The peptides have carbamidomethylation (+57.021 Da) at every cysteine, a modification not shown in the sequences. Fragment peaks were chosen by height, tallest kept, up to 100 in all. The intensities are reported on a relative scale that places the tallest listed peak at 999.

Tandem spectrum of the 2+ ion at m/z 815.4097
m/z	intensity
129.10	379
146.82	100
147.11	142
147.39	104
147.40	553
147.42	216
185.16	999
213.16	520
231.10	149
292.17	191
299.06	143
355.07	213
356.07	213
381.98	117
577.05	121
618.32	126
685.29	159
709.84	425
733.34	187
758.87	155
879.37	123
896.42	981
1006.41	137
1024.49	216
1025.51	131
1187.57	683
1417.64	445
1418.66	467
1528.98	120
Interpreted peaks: 147.11 [y1], 618.32 [y5], 733.34 [y6], 896.42 [y7], 1024.49 [y8], 1187.57 [y9], 1417.64 [y11], 758.87 [y12++], 213.16 [b2], 129.10 [y1-H2O], 879.37 [y7-NH3], 185.16 [a2], 231.10 [int(TE)], 292.17 [int(YK)], 1418.66 [y11 iso1]
Likeliest peptide: IVTEYKYDNDNKK (confident)
PTMs: none
Error: +0.2 ppm
Explained intensity: 68%
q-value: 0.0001
Measured neutral mass: 1628.805 Da
Stretches of unproven order: T3-E4, N9-K12

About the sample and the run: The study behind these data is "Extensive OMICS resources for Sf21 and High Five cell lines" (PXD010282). Species listed for the study: Spodoptera frugiperda and Trichoplusia ni. The sample was digested using trypsin. Peaks come from MaxQuant's processed lists, in which most multiply charged fragments are given as 1+.